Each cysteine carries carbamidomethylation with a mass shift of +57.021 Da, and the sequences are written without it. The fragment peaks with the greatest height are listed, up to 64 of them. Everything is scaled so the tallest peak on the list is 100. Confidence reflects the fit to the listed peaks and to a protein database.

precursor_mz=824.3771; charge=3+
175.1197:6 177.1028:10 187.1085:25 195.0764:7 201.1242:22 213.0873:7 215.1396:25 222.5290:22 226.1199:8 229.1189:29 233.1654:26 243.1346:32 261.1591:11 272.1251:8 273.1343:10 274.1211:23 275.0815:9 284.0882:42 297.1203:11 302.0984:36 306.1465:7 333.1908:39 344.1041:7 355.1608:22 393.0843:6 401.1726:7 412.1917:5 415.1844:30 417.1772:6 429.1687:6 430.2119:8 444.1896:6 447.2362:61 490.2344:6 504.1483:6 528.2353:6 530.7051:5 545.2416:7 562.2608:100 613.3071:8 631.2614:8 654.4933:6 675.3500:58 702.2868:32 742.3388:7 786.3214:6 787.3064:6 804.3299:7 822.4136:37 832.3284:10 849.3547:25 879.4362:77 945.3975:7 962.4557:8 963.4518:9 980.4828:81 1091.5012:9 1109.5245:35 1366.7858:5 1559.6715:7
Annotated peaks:
y2: 333.19
y3: 447.24
y4: 562.26
y5: 675.35
y6: 822.41
y7: 879.44
y8: 980.48
y9: 1109.52
b2: 274.12
b6: 702.29
b7: 849.35
y3-NH3: 430.21
y4-NH3: 545.24
y8-NH3: 963.45
b7-NH3: 832.33
int VE-CO: 201.12
int IE-CO: 215.14
int VE: 229.12
int FI-CO: 233.17
int IE: 243.13
int FI: 261.16
int GDV: 272.13
int CN: 275.08
int EGD-H2O: 284.09
int EGD: 302.10
int TGF: 306.15
int IEGD: 415.18
Matches:
#1 LCNS(fo)QAFIEGDVETGFIDNWK (0.80)
Neutral mass: 2470.109 Da

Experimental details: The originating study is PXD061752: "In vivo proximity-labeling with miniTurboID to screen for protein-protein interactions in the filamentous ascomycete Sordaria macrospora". The origin of the sample is Sordaria macrospora. Conditions of this sample: material: mycelium, biotin affinity-enriched proteins; medium: Biomalt maize medium. The proteins were cleaved with trypsin. Measured on Q Exactive HF. Fragments with a clear isotope pattern were recalculated as singly charged ions.